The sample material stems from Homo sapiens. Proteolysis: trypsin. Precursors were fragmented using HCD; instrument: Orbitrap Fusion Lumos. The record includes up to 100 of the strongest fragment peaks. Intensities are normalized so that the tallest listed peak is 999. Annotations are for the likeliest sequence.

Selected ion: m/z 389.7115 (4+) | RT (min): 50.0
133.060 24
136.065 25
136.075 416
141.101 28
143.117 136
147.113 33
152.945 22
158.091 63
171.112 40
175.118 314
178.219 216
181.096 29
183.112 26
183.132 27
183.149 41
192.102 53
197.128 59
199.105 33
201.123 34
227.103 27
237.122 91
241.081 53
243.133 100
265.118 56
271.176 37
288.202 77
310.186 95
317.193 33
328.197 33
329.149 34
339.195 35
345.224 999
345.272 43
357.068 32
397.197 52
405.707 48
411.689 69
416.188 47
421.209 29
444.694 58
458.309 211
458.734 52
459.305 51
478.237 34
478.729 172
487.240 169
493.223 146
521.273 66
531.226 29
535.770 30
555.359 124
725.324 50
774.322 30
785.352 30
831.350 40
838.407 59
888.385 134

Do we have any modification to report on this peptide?
Yes. What should be reported: a diglycine remnant of ubiquitin on K5.

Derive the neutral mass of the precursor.
1554.817 Da; that is (m/z − 1.00728) times 4.

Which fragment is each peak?
175.118 (y1+) | 288.202 (y2+) | 345.224 (y3+) | 458.309 (y4+) | 555.359 (y5+) | 265.118 (b2+) | 531.226 (b4+) | 888.385 (b6+) | 444.694 (b6++) | 158.091 (y1-NH3+) | 271.176 (y2-NH3+) | 328.197 (y3-NH3+) | 237.122 (a2+) | 143.117 (int. LG-CO) | 171.112 (int. LG) | 136.075 (immonium Y)

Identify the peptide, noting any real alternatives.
{"YTEHK[GG]DIPLGIR": "99%"}

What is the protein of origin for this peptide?
Nuclear protein localization protein 4 homolog (NPLOC4, Q8TAT6), residues 256 to 267.

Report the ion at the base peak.
The peak at m/z 345.224 belongs to y3+, i.e. the last 3 residues (GIR), charge 1+.